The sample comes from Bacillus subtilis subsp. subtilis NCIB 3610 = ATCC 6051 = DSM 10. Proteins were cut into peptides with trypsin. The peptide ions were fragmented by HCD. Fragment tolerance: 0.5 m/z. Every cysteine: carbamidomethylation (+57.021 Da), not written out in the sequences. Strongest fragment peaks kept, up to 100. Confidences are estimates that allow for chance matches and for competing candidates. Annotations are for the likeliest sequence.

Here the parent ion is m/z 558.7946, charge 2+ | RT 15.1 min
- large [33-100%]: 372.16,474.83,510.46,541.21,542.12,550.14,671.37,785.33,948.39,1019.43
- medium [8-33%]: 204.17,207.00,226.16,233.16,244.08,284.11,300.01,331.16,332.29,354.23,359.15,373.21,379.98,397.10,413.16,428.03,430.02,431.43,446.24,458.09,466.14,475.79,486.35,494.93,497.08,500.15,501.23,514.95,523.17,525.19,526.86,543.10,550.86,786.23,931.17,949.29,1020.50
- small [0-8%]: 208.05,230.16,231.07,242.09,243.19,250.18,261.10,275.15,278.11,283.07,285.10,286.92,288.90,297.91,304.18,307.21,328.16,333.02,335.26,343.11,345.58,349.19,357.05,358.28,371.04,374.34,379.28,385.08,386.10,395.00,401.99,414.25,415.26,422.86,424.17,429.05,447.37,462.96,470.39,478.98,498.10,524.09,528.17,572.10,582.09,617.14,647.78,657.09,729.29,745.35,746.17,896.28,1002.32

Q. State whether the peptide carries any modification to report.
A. No.

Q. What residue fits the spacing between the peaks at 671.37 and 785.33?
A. The gap equals 113.96 and corresponds to asparagine (N), which has a residue mass of 114.04.

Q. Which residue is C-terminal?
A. K (lysine).

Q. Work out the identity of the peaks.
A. 948.39: y9, 372.16: y4, 550.14: parent-H2O 2+, 474.83: y9 2+, 785.33: y8, 671.37: y7, 510.46: y10 2+, 1019.43: y10, 949.29: y9 iso1, 204.17: y2, 500.15: y5, 446.24: b4, 354.23: y4-H2O, 373.21: y4 iso1, 617.14: b6, 275.15: y3, 745.35: b7, 304.18: a3, 896.28: b9-NH3, 447.37: b4 iso1

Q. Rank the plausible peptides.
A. PAYNGNKPAGK (0.99)

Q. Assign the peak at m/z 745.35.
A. m/z 745.35 is labelled b7, which refers to the first 7 residues (PAYNGNK), charge 1+.

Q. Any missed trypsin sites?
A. No.

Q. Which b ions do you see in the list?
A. b4, b6 and b7.

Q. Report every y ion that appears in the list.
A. y2, y3, y4, y5, y7, y8, y9 and y10.